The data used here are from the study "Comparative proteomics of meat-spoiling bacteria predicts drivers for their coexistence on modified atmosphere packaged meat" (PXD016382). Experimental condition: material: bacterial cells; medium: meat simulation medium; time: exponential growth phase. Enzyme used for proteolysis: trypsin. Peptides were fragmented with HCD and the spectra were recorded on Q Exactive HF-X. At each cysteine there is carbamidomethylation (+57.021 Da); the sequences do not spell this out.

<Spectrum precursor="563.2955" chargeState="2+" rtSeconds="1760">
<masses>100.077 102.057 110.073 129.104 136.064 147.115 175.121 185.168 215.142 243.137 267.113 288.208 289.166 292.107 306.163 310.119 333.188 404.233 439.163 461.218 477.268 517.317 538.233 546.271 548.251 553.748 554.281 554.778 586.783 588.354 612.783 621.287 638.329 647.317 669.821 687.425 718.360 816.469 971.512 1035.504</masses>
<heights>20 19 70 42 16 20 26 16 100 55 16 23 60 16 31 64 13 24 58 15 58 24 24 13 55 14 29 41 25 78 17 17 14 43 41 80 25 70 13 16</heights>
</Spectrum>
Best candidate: N(deam)GHEVAIATGR
Confidence in the match: 98%
Calculated monoisotopic mass: 1124.5574 Da; Precursor error: +16.9 ppm; Matched intensity: 48%; Protein: Cof-type HAD-IIB family hydrolase (RAK27_16610, A0AAW9K9L6); Residues: 35-45; Neutral mass: 1124.576 Da; Residues whose order the peaks leave open: N1-G2, A8-G10
Ions assigned: 175.121 -> y1 +R; 404.233 -> y4 +ATG; 517.317 -> y5 +I; 588.354 -> y6 +A; 687.425 -> y7 +V; 816.469 -> y8 +E; 477.268 -> y9^2 +H; 310.119 -> b3 +N(deam)GH; 439.163 -> b4 +E; 538.233 -> b5 +V; 292.107 -> b3-18; 554.778 -> precursor-17^2; 267.113 -> int(HE); 102.057 -> imm E; 110.073 -> imm H